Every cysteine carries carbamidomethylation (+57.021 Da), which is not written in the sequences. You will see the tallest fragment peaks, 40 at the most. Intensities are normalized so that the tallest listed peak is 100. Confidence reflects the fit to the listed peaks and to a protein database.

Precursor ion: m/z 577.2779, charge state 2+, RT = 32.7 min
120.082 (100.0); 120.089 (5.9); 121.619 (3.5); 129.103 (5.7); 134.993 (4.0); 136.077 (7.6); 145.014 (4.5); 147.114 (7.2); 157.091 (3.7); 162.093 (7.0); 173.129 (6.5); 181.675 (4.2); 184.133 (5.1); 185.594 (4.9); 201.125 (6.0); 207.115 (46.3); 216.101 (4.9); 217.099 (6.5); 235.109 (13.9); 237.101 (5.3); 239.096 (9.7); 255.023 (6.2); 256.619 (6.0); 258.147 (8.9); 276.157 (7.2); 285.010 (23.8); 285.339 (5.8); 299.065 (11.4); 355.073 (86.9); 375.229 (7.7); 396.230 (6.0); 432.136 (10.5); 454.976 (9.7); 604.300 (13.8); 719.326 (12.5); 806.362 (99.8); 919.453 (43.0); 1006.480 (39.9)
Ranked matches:
* FSLSDNDVEK | near certain
PTMs: none; Molecular formula: C49H76N12O20; Theoretical neutral mass: 1152.5299 Da; Precursor mass error: +9.8 ppm; Intensity explained: 64%; Source protein: PPP2R1A-PPP2R2A-interacting phosphatase regulator 1 (PABIR1, Q96E09); Protein positions: 121-130
Assigned peaks:
120.08  immonium F
806.36  y7
207.12  a2
919.45  y8
1006.48  y9
235.11  b2
604.30  y5
719.33  y6
258.15  y2-H2O
375.23  y3
276.16  y2
147.11  y1
173.13  SL-CO internal
217.10  b2-H2O
201.13  SL internal
129.10  y1-H2O

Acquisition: The sample was prepared from Homo sapiens. The fragments were produced by HCD.